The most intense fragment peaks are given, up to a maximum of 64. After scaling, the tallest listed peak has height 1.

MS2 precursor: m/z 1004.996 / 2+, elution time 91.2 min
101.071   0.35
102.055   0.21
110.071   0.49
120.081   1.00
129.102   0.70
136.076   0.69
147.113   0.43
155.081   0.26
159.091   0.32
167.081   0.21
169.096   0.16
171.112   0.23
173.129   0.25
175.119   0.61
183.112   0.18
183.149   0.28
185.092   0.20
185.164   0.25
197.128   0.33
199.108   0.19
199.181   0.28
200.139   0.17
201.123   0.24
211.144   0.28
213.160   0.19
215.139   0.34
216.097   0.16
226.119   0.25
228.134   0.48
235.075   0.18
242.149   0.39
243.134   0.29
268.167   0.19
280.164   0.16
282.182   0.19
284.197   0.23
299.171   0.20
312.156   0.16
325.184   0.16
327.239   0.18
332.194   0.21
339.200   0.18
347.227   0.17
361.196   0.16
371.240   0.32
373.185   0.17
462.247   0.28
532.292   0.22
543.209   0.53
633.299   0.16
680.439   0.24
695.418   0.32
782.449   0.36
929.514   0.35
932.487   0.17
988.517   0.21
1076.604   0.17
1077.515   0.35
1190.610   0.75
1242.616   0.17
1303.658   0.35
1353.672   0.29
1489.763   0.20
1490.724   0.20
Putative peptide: TASM[+15.9949]LWLLQQEMVTWR (90%)
Modifications: oxidation on M4 | Calculated monoisotopic mass: 2007.9910 Da | Share of listed intensity explained: 22% | Backbone bonds with an ion: 7 of 15 | From protein: Nuclear pore complex protein Nup107 (NUP107, P57740) | Observed mass: 2007.977 Da
Peak assignments: 1190.610 = y9, 175.119 = y1, 1303.658 = y10, 1077.515 = y8, 101.071 = imm Q, 159.091 = imm W, 462.247 = y3, 155.081 = b2-H2O, 102.055 = imm E, 1489.763 = y11, 932.487 = b8, 361.196 = y2

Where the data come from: Sample from Homo sapiens. Experimental condition: strain: VCaP; material: prostate cancer cell line. Digest: trypsin. The instrument in this experiment was Q Exactive Plus; ions were fragmented by HCD.